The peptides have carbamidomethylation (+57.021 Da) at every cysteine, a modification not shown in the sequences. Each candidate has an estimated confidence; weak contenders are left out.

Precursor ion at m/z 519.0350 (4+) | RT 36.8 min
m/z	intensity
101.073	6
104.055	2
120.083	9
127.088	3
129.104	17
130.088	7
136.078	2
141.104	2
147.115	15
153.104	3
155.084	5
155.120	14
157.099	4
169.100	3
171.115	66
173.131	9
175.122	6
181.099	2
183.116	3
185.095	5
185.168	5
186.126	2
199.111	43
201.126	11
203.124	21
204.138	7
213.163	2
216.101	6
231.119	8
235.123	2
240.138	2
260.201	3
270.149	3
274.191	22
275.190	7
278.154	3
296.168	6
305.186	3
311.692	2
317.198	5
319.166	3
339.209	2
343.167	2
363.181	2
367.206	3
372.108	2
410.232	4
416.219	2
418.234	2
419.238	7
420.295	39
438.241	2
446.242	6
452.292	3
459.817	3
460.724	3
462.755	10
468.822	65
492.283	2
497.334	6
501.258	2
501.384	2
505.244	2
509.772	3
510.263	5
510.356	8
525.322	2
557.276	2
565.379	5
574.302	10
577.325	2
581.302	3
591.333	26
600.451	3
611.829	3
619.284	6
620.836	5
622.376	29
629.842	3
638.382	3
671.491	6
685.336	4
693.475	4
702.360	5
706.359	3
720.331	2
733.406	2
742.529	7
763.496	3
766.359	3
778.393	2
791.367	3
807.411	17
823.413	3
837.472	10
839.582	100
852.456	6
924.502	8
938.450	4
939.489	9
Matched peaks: 175.122 is y1 +R, 317.198 is y3 +AA, 446.242 is y4 +E, 574.302 is y5 +Q, 702.360 is y6 +Q, 638.382 is b6, 492.283 is b9++ +PFT, 629.842 is b12++ +TSS, 557.276 is y5-NH3, 685.336 is y6-NH3, 620.836 is b12-H2O++, 101.073 is imm. Q, 120.083 is imm. F
Call: KRNPAAPFTTSSLQQEAAR
Conf.: 90%
Modifications: none
Elemental formula: C88H145N29O29
Calculated mass: 2072.0763 Da
Bond coverage: 8 of 18
Species: Brochothrix thermosphacta
Probably co-isolated: RMEMATAFNNSER [z=3] - 505.244 is y4, 619.284 is y5, 720.331 is b6, 766.359 is y6, 791.367 is b7, 938.450 is y8

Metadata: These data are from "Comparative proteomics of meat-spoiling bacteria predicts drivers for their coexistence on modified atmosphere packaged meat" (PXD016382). Conditions of this sample: material: bacterial cells; medium: meat simulation medium; time: exponential growth phase. Proteolysis was carried out with trypsin. The instrument was Q Exactive HF-X, and the fragmentation method was HCD.